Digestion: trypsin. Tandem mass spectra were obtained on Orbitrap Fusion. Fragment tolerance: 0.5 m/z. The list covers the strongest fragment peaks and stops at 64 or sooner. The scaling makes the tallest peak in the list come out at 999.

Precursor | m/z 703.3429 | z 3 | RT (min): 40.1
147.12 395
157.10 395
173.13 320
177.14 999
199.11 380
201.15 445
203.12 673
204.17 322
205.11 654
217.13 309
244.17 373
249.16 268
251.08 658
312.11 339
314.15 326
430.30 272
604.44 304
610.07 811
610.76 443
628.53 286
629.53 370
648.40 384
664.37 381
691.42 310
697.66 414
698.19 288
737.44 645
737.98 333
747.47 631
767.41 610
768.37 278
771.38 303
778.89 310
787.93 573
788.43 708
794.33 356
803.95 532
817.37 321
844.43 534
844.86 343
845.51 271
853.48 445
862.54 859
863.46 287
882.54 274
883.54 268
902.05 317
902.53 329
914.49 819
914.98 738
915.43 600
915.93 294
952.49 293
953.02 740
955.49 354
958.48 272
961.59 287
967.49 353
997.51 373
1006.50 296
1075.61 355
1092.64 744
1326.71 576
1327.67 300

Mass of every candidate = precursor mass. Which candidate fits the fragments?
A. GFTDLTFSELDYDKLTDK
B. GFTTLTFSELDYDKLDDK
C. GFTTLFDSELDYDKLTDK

A. Matched ions (b and y): 12 for A, 5 for B and 9 for C.

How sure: 99%
Identified fragments: a2 177.14 | b2 205.11 | y12++ 737.44 | y11 1326.71 | y13++ 787.93 | y14++ 844.43 | parent-H2O+++ 697.66 | y1 147.12 | y8 997.51 | b14++ 817.37 | y15++ 902.05 | y5 604.44 | y11 isotope 1327.67 | y16++ 952.49 | y7 882.54